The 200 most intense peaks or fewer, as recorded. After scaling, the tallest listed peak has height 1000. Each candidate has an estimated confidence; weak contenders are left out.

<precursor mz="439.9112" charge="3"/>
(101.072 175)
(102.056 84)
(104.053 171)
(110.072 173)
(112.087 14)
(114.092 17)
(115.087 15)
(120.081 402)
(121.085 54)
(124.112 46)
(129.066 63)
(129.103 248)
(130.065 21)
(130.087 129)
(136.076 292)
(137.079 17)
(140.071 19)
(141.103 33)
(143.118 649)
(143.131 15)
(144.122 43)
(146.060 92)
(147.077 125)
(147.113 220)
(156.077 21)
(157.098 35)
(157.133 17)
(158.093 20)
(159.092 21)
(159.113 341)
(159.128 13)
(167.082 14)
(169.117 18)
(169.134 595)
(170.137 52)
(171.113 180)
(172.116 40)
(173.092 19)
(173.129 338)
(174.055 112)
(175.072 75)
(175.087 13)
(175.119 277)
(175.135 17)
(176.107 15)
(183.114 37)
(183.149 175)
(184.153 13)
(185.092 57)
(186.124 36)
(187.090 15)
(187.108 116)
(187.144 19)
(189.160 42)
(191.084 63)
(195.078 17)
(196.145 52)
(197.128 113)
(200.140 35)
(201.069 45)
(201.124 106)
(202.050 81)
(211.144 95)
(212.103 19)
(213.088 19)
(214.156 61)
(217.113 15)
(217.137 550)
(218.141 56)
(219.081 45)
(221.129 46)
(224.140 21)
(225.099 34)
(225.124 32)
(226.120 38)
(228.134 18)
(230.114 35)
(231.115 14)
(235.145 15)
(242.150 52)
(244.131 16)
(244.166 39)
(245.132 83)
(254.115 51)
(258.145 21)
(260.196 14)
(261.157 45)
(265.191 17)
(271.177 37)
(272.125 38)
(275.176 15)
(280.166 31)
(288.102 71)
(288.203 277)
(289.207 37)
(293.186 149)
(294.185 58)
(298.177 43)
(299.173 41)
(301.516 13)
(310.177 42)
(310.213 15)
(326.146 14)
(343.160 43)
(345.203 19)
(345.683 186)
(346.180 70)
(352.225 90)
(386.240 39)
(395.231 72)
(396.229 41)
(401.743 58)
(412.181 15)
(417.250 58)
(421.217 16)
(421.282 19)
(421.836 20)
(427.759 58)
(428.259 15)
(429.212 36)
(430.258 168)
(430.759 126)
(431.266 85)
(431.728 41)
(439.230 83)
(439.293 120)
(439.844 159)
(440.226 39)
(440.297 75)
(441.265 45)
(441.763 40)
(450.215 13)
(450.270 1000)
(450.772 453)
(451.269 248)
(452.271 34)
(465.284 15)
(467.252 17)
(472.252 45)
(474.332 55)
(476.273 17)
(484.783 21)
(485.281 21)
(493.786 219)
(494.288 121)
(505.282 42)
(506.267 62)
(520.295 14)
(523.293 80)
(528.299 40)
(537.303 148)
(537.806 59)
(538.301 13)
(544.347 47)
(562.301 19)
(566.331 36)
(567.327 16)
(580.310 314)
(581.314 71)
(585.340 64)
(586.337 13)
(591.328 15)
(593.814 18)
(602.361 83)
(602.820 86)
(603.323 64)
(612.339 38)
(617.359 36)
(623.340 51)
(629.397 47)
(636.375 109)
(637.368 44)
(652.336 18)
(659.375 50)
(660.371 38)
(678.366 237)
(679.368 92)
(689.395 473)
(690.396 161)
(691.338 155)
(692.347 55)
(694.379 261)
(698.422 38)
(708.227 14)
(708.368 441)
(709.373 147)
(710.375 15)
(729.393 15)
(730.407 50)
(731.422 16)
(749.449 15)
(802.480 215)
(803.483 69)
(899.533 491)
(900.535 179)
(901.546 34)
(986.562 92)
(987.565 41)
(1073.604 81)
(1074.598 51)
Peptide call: IMSSPLSK[Carbamidomethyl]ELR
Posterior probability: 0.90
Runners-up: n/a
Mods: carbamidomethylation on K8
Formula: C56H100N16O18S
Bond coverage: 10 of 10
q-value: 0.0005
Interpreted peaks: 102.056 -> imm(E); 104.053 -> imm(M); 112.087 -> imm(R-17); 158.093 -> y1-17; 175.119 -> y1; 217.137 -> a2; 218.141 -> a2 M+1; 245.132 -> b2; 254.115 -> internal SSP-18; 271.177 -> y2-17; 272.125 -> internal SSP; 280.166 -> internal SPL-18; 288.203 -> y2; 289.207 -> y2 M+1; 298.177 -> internal SPL; 345.203 -> y5^2; 386.240 -> internal LSK[Carbamidomethyl]; 401.743 -> y6^2; 417.250 -> y3; 450.270 -> y7^2; 450.772 -> y7^2 M+1; 451.269 -> y7^2 M+2; 484.783 -> y8-18^2; 485.281 -> y8-18^2 M+1; 493.786 -> y8^2; 494.288 -> y8^2 M+1; 528.299 -> y9-18^2; 537.303 -> y9^2; 537.806 -> y9^2 M+1; 585.340 -> y4-17; 593.814 -> y10-18^2; 602.361 -> y4; 602.820 -> y10^2; 603.323 -> y10^2 M+1; 612.339 -> internal PLSK[Carbamidomethyl]E; 689.395 -> y5; 690.396 -> y5 M+1; 802.480 -> y6; 803.483 -> y6 M+1; 899.533 -> y7; 900.535 -> y7 M+1; 901.546 -> y7 M+2; 986.562 -> y8; 987.565 -> y8 M+1; 1073.604 -> y9; 1074.598 -> y9 M+1

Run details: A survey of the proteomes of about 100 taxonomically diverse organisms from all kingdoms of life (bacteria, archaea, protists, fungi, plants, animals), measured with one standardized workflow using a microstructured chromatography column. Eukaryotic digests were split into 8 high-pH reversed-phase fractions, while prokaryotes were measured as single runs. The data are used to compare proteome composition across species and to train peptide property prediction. The sample: organism: Gallus gallus; fraction: high-pH fraction 7. The digest was prepared with trypsin. The measurements used Q Exactive as the mass spectrometer and HCD for fragmentation.